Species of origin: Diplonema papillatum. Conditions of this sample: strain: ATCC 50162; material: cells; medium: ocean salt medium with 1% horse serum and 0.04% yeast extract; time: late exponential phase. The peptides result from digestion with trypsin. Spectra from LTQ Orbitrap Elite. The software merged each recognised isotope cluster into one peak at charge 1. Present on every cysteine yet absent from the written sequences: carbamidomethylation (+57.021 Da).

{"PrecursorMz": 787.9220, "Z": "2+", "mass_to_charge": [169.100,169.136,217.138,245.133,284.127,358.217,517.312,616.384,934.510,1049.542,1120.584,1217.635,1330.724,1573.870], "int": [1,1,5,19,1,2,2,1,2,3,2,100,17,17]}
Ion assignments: {"517.31": "y5", "616.38": "y6", "934.51": "y9", "1049.54": "y10", "1120.58": "y11", "1217.64": "y12", "1330.72": "y13", "245.13": "b2", "358.22": "b3", "217.14": "a2", "169.10": "PA internal", "284.13": "PAD internal"}
First choice: LMIPADGNFVSAIAR, probability 0.99
Elemental formula: C70H115N19O20S
Monoisotopic mass: 1573.8286 Da
Precursor mass error: +0.5 ppm
Bonds covered: 7 of 14
Protein: Elongation factor 1 alpha-like protein (C1K9U9)
Residues: 105-119
Cleavage: one end was not made by the enzyme